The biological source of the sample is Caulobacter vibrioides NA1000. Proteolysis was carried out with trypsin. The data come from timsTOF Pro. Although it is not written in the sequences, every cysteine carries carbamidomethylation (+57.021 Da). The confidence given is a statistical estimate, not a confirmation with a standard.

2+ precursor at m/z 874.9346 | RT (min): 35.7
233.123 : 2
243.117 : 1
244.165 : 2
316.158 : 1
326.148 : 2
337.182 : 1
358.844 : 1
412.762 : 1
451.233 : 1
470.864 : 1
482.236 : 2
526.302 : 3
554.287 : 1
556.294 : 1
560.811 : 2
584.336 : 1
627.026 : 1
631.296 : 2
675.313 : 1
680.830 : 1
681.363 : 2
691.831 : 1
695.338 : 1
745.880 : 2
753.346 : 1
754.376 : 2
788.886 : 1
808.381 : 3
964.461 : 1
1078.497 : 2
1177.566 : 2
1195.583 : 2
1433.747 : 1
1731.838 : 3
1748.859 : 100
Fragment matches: none made
Matches: unassigned
Neutral mass: 1747.855 Da